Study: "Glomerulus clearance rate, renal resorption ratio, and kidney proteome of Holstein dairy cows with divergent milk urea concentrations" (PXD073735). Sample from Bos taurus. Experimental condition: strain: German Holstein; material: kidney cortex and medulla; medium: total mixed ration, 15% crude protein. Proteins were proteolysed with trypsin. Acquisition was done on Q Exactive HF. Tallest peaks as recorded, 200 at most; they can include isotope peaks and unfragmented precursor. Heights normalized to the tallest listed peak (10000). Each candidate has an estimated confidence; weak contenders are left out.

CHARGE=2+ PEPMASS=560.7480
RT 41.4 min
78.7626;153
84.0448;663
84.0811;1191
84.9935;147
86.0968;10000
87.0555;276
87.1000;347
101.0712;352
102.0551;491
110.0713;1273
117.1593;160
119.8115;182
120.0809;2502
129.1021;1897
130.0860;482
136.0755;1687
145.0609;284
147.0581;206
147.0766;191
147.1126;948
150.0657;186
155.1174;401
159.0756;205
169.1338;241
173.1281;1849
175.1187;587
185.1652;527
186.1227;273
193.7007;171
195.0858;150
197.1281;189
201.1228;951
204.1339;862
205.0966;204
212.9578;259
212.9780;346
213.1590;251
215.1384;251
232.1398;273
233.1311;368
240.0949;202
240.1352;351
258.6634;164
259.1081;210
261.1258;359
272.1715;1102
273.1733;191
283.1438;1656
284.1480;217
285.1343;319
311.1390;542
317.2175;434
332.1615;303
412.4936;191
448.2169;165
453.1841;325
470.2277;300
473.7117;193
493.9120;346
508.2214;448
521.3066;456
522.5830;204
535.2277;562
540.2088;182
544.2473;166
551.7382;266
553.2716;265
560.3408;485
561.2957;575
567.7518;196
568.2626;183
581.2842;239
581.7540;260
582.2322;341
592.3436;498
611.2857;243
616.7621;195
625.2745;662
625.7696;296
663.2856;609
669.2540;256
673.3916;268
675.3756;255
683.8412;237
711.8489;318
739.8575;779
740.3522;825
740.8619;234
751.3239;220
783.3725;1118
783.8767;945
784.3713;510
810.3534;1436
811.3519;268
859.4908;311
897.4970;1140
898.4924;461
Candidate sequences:
  FYFQC(+71.04)EGR (secure)
Mods: propionamide on C5
Formula: C51H69N13O14S
Mass error: +0.6 ppm
Intensity explained: 21%
Bonds covered: 5 of 7
Precursor neutral mass: 1119.481 Da
What each peak is:
  120.08 F immonium
  136.08 Y immonium
  283.14 a2
  810.35 y6
  84.04 E-H2O immonium
  663.29 y5
  175.12 y1
  535.23 y4
  311.14 b2
  102.06 E immonium
  101.07 Q immonium
  232.14 y2
  811.35 y6 13C
  551.74 prec-H2O++
  284.15 a2 13C